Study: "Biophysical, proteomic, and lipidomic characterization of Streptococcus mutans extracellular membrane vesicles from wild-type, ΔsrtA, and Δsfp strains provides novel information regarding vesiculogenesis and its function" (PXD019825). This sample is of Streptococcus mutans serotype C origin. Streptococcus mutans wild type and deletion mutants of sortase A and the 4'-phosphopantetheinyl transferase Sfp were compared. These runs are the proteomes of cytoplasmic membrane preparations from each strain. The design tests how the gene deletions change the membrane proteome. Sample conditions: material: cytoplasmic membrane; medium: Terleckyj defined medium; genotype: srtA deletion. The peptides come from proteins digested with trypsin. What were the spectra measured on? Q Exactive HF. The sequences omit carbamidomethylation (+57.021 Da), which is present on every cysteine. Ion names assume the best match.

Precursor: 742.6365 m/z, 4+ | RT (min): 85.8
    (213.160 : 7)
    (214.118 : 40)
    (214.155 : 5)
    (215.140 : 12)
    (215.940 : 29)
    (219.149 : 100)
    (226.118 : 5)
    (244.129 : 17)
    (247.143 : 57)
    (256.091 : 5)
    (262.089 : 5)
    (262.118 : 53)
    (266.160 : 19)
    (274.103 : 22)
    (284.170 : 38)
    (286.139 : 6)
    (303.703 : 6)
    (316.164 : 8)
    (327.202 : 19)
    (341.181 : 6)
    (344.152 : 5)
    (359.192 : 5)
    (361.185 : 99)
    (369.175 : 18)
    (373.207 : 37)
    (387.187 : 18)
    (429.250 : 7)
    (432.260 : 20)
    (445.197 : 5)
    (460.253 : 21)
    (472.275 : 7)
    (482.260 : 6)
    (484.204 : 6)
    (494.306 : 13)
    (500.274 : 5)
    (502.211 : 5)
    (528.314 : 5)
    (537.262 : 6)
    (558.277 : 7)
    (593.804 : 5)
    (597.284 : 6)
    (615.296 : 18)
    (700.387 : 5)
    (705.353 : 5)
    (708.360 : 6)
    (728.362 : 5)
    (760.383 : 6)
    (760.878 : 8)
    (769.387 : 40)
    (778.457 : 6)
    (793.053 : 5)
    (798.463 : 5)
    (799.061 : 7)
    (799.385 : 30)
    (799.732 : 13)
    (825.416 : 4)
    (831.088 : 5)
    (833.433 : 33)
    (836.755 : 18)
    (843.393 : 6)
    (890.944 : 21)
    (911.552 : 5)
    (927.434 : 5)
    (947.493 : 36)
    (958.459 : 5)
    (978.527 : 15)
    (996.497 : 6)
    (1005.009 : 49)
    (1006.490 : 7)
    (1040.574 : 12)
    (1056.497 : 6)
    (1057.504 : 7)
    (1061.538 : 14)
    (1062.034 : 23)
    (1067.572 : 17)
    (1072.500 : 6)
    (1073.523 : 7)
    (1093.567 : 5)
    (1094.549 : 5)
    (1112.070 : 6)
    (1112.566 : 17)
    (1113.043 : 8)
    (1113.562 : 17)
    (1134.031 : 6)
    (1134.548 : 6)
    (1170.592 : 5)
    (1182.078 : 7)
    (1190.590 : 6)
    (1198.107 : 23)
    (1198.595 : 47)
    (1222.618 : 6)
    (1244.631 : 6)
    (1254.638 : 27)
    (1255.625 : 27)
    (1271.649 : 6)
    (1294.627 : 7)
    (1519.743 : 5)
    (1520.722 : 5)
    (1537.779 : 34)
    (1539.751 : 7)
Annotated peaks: [(284.170, "y2+ +HK"), (494.306, "y4+ +PI"), (778.457, "y6+ +RQ"), (1093.567, "y9+ +DAE"), (1222.618, "y10+ +E"), (1537.779, "y13+ +PFA"), (769.387, "y13++"), (833.433, "y14++ +K"), (890.944, "y15++ +D"), (947.493, "y16++ +L"), (1005.009, "y17++ +D"), (1061.538, "y18++ +I"), (1112.070, "y19++ +T"), (1198.107, "y21++ +GD"), (799.061, "y21+++"), (1254.638, "y22++ +L"), (836.755, "y22+++"), (247.143, "b2+ +VF"), (361.185, "b3+ +N"), (460.253, "b4+ +V"), (825.416, "b22+++"), (266.160, "y2-H2O+"), (1519.743, "y13-H2O+"), (1520.722, "y13-NH3+"), (760.383, "y13-H2O++"), (760.878, "y13-NH3++"), (996.497, "y17-NH3++"), (728.362, "b7-NH3+"), (1057.504, "b10-NH3+"), (1170.592, "b11-NH3+"), (219.149, "a2+"), (432.260, "a4+"), (213.160, "internal VL"), (214.118, "internal NV"), (215.140, "internal TI"), (226.118, "internal QP"), (244.129, "internal DK"), (256.091, "internal GDT-H2O"), (262.118, "internal FN"), (274.103, "internal GDT"), (286.139, "internal LGD"), (316.164, "internal PFA"), (327.202, "internal NVL"), (341.181, "internal DKP"), (387.187, "internal LGDT"), (1062.034, "y18++ 13C")]
Peptide matches:
1) VFNVLGDTIDLDKPFAEDAERQPIHK: 99%
Modified residues: none | Theoretical neutral mass: 2966.5138 Da | Precursor error: +1.0 ppm | Intensity explained: 65% | Backbone bonds with an ion: 16 of 25 | Protein match: ATP synthase subunit beta (atpD, P95789) | Location: 92-117 | Neutral mass: 2966.517 Da | Stretches of unproven order: V1-F2, G6-D7, P14-A16, D18-E20, R21-Q22, P23-I24, H25-K26